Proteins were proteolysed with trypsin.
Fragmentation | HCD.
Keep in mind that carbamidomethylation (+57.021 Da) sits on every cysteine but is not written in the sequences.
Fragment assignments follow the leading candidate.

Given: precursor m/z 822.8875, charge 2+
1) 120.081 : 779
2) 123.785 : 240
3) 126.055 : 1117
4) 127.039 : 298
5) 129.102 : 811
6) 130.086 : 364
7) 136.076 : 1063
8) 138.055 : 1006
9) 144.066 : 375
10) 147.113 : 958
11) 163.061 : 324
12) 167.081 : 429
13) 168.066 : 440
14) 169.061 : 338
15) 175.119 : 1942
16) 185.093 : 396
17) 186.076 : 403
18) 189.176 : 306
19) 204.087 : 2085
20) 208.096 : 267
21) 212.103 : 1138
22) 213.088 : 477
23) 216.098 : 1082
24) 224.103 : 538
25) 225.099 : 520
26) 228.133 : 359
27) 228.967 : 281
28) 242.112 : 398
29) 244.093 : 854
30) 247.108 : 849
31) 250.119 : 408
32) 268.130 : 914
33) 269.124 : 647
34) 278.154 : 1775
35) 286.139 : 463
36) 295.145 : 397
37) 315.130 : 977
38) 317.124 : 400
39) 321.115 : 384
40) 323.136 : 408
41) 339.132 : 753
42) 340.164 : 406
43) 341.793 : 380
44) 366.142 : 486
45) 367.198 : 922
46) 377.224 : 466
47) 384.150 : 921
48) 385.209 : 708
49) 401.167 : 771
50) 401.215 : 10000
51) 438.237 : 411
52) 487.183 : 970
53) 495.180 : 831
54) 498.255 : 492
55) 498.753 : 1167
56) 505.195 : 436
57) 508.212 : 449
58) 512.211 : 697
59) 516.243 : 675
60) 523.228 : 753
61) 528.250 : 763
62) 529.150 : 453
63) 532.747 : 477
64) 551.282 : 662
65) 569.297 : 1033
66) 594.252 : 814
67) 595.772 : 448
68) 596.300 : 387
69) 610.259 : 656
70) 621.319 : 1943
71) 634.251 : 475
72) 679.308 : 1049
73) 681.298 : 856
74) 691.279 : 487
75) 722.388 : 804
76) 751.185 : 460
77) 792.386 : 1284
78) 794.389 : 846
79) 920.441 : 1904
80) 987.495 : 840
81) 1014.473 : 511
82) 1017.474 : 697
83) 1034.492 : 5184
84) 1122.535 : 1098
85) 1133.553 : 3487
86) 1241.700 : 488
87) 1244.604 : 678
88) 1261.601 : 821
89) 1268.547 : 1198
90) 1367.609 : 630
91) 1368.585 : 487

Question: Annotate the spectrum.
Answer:
y1 +R: 175.12
y3 +PE: 401.22
y4 +D: 516.24
y5 +Y: 679.31
y6 +L: 792.39
y8 +GA: 920.44
y9 +N: 1034.49
y10 +V: 1133.55
y11 +Q: 1261.60
b4: 384.15
b5 +Q: 512.21
y9-NH3: 1017.47
y11-NH3: 1244.60
b4-H2O: 366.14
b5-NH3: 495.18
b6-NH3: 594.25
a3: 242.11
int. DP-CO: 185.09
int. PN: 212.10
int. DP: 213.09
int. QV: 228.13
int. GPN: 269.12
int. PNQ: 340.16
int. YDPE: 505.20
immonium Y: 136.08

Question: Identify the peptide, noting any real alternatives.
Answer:
* DGPNQVNGALYDPER	near certain